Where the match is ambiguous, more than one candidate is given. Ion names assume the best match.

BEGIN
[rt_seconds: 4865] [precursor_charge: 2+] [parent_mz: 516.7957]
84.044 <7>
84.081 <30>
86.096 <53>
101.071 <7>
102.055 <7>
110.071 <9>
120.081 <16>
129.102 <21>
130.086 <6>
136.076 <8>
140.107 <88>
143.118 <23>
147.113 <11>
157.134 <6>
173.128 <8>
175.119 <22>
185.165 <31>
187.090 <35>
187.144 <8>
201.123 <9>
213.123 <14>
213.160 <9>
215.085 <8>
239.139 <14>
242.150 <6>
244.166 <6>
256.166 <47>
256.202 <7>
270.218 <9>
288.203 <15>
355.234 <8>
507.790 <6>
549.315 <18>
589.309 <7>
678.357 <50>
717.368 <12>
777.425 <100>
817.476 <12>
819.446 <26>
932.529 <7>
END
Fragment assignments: [(175.12, "y1 +R"), (288.20, "y2 +I"), (549.32, "y4 +FN"), (678.36, "y5 +E"), (777.43, "y6 +V"), (256.17, "b2 +AK[Propionyl]"), (355.23, "b3 +V"), (239.14, "b2-NH3"), (507.79, "precursor-H2O++"), (84.04, "immonium E-H2O"), (86.10, "immonium L/I"), (102.06, "immonium E"), (120.08, "immonium F")]
Proposed peptide: AK[Propionyl]VEFNIR 90%
Formula: C47H77N13O13; Precursor error: +0.5 ppm; Matched intensity: 46%; From protein: SERPINE1 mRNA-binding protein 1 (SERBP1, Q8NC51); Protein's organism: Homo sapiens; Residues the ladder does not order: A1-K2, F5-N6

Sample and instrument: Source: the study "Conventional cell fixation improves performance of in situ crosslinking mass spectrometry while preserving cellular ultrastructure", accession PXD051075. The study's record names Escherichia coli and Homo sapiens. The study tests whether pre-fixing cells with 4% formaldehyde, optionally followed by Triton X-100 permeabilization, preserves cell structure and improves in situ protein labeling and crosslinking for crosslinking mass spectrometry. These runs are monovalent NHS-ester labeling experiments in A549 lung carcinoma cells, comparing live cells with formaldehyde-fixed and fixed plus permeabilized cells, to measure the percent of the proteome labeled. The sample: strain: A549; material: cells; treatment: no fixation; dose: 1 mM labeling reagent; time: 30 min labeling; medium: Ham's F-12K with 10% FBS. The protease here was trypsin. The spectra come from Orbitrap Eclipse, and fragmentation was by HCD.